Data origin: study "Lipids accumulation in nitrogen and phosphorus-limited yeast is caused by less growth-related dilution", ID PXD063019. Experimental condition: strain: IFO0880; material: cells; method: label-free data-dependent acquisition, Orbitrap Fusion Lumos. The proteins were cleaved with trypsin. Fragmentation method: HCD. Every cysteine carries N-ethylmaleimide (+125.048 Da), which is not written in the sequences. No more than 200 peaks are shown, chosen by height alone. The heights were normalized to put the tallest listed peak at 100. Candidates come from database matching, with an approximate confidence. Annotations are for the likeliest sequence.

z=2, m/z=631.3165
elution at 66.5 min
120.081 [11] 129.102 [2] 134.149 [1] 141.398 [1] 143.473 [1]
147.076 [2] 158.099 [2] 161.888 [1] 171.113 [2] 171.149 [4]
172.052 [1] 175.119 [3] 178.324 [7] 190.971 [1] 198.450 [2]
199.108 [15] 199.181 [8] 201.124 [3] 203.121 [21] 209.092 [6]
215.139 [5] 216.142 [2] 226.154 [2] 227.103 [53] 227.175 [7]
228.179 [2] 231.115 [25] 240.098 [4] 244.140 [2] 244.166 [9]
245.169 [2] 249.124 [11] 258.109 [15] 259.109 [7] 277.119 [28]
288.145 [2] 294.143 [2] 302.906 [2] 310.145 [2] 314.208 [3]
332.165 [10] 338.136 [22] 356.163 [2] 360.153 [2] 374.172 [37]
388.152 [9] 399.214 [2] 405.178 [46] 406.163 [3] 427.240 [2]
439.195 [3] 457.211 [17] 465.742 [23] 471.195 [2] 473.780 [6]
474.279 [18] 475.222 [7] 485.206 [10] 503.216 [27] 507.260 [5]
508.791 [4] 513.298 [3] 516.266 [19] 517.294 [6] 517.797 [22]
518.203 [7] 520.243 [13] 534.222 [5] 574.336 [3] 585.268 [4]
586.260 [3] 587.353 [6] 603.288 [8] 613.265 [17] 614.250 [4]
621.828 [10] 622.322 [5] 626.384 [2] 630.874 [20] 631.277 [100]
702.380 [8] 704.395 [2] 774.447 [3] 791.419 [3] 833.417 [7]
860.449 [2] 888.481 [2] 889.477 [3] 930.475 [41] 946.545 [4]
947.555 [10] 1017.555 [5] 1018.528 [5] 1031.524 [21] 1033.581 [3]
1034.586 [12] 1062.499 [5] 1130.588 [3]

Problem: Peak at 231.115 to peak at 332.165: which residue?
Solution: Between the peaks lies a gap of 101.050, matching threonine (T), for which the residue mass is 101.048.

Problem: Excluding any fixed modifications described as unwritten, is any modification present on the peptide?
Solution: The answer is no.

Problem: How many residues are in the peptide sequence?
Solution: 11 amino acid residues.

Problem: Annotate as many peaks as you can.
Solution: y(1) (175.119), a(2) (203.121), b(2) (231.115), b(3) (332.165), internal PMDI (457.211), y(8)(2+) (465.742), y(9)-18(2+) (507.260), y(9)(2+) (516.266), y(5) (587.353), p-18(2+) (622.322), y(6) (702.380), y(7) (833.417), y(8) (930.475), y(9) (1031.524), y(10) (1130.588)

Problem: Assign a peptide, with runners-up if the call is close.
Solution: MVTPMDIGLER [99%]

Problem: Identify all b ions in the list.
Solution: b2 and b3.